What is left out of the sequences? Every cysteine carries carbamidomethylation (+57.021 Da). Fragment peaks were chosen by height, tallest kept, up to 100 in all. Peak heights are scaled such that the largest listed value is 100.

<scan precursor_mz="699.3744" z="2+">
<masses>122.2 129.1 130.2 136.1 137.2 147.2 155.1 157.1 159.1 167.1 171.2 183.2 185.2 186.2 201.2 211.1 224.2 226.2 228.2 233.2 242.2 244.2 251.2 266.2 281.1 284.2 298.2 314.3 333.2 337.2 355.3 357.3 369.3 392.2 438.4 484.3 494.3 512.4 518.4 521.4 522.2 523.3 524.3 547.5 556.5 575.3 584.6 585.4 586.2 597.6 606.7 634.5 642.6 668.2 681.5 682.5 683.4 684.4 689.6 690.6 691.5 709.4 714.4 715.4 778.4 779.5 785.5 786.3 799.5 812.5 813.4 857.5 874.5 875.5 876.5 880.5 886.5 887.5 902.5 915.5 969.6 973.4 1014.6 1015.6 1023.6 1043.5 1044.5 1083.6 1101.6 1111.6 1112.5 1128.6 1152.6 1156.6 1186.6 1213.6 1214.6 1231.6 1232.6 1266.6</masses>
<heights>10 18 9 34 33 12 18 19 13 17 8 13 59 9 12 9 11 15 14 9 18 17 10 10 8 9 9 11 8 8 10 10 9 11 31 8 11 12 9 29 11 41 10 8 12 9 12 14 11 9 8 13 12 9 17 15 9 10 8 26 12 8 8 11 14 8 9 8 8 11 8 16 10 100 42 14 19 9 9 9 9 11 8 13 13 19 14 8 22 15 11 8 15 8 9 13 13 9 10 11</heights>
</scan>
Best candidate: INER(+10.01)PPYYLGR(+10.01), probability 0.99
Mods: a heavy SILAC label on R4 and a heavy SILAC label on R11
Error: -1.7 ppm
Explained intensity: 41%
Bond coverage: 9 of 10
From protein: tRNA-dihydrouridine(47) synthase [NAD(P)(+)]-like (DUS3L, Q96G46)
Location: 598-608
Neutral mass: 1396.734 Da
Order not fixed by the main ion series: I1-N2
Ions assigned: y(1) at 185.2; y(2) at 242.2; y(3) at 355.3; y(4) at 518.4; y(5) at 681.5; y(6) at 778.4; y(7) at 875.5; y(7)^2+ at 438.4; y(8)^2+ at 521.4; b(2) at 228.2; b(3) at 357.3; b(4) at 523.3; b(7) at 880.5; b(8) at 1043.5; b(9) at 1156.6; b(10) at 1213.6; y(1)-H2O at 167.1; y(3)-H2O at 337.2; y(10)-H2O at 1266.6; b(2)-NH3 at 211.1; prec-H2O^2+ at 690.6; imm. Y at 136.1; b(4) M+1 at 524.3; y(6) M+1 at 779.5; y(7) M+1 at 876.5; b(8) M+1 at 1044.5

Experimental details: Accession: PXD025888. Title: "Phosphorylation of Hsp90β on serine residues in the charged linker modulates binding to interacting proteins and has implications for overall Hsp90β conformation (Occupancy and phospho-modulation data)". Sample source (organism): Homo sapiens. MS used: Orbitrap Fusion. Fragment m/z values are accurate only to about 0.5.